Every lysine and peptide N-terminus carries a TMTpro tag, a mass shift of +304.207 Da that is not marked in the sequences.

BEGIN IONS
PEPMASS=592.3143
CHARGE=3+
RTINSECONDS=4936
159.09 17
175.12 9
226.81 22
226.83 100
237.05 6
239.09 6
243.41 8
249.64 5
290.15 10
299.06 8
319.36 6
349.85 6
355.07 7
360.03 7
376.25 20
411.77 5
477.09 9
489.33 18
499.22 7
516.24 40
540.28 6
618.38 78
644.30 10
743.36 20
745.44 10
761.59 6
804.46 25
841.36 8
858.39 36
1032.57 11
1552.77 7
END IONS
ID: ALEWLDVQPEDR (99%)
Chemical formula: C73[13C]7H124N18[15N]2O25
Error: -0.6 ppm
Stretches of unproven order: P9-E10
Marked peaks:
* 175.12 = y1
* 290.15 = y2
* 516.24 = y4
* 644.30 = y5
* 743.36 = y6
* 858.39 = y7
* 376.25 = b1
* 489.33 = b2
* 618.38 = b3
* 804.46 = b4
* 1032.57 = b6
* 499.22 = y4-NH3
* 841.36 = y7-NH3
* 159.09 = immonium W

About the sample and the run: Proteolysis was carried out with trypsin. MS instrument: Orbitrap Fusion Lumos.